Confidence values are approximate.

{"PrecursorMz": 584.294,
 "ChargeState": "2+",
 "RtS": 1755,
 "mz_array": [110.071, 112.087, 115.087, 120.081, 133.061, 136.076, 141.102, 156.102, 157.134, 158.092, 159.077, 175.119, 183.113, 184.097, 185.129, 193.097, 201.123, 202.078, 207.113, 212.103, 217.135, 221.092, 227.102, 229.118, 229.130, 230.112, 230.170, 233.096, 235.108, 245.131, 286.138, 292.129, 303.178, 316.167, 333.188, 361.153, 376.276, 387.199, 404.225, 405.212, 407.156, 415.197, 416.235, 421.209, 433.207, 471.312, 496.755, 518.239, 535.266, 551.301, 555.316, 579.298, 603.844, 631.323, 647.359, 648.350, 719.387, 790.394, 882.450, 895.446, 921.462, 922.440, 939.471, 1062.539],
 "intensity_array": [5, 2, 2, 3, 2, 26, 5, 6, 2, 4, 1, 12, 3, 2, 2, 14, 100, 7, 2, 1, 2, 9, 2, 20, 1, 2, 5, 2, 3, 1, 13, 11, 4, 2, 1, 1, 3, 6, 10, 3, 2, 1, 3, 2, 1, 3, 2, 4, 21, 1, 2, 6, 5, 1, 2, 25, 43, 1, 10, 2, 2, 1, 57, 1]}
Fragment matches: imm(R-NH3) at 112.09 | imm(Y) at 136.08 | internal AL-CO at 157.13 | y1-NH3 at 158.09 | internal TG at 159.08 | y1 at 175.12 | internal AL at 185.13 | internal GY-CO at 193.10 | a2 at 201.12 | internal YA-CO at 207.11 | internal TGA-H2O at 212.10 | internal LM-CO at 217.14 | internal GY at 221.09 | b2 at 229.12 | y2-NH3 at 229.13 | internal TGA at 230.11 | internal MT at 233.10 | internal YA at 235.11 | internal LM at 245.13 | b3 at 286.14 | internal GYA at 292.13 | y3 at 303.18 | y6-NH3²⁺ at 316.17 | internal MTGA at 361.15 | y4-NH3 at 387.20 | y4 at 404.23 | internal IGYA at 405.21 | y5-NH3 at 518.24 | y5 at 535.27 | y6-NH3 at 631.32 | y6 at 648.35 | y7 at 719.39 | y8 at 882.45 | y9-H2O at 921.46 | b9 at 922.44 | y9 at 939.47
Call: DIGYALMTGAR
Confidence: 99%
PTMs: none
Chemical formula: C50H82N14O16S
Monoisotopic mass: 1166.5754 Da
Matched intensity: 84%
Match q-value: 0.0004
Precursor neutral mass: 1166.573 Da
Residues whose order the peaks leave open: D1-I2

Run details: The biological source of the sample is Chryseobacterium sp. P567. The sample: strain: WX1; material: cells; time: 24 h; medium: doxycycline degradation medium. Proteolysis: trypsin. Data were collected with HCD fragmentation on Orbitrap Exploris 480.